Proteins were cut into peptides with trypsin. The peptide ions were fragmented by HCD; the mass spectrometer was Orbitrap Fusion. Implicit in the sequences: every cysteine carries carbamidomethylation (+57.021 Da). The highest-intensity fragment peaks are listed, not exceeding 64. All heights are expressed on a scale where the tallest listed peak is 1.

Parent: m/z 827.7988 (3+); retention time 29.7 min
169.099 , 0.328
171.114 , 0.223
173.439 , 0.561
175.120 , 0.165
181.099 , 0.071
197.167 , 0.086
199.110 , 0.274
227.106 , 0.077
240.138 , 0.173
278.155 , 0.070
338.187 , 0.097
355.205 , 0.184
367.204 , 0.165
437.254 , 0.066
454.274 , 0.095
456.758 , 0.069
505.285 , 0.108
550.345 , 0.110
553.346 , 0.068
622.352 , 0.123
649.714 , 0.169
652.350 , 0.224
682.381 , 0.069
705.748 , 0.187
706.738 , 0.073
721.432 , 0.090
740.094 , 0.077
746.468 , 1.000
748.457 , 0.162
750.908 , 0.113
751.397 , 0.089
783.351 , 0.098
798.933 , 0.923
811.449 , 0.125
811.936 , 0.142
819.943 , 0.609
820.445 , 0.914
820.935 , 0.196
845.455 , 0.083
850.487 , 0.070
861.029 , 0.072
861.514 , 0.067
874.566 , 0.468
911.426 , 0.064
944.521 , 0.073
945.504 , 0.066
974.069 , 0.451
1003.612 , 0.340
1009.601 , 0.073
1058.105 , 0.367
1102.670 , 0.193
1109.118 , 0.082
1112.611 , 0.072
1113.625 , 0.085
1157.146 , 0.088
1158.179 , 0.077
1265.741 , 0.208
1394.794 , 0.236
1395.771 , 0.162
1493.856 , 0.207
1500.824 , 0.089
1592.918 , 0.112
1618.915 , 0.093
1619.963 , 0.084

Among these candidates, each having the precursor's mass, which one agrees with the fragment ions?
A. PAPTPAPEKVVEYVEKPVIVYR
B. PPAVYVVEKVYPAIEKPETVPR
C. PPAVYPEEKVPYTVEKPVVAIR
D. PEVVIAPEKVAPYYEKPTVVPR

PAPTPAPEKVVEYVEKPVIVYR, candidate A. Count of matched b and y ions: 17 for A, 1 for B, 1 for C and 2 for D.

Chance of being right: 99%
Fragment annotation: 746.47 (y6); 874.57 (y7); 974.07 (y16++); 1058.11 (y18++); 1003.61 (y8); 169.10 (b2); 1394.79 (y11); 1265.74 (y10); 1493.86 (y12); 1102.67 (y9); 355.21 (int PEK); 175.12 (y1); 367.20 (b4); 1592.92 (y13); 550.35 (y4); 338.19 (y2); 454.27 (int PEKV); 1157.15 (y20++); 1009.60 (y17++); 861.03 (y14++); 682.38 (int PEKVVE); 553.35 (int PEKVV); 437.25 (y3)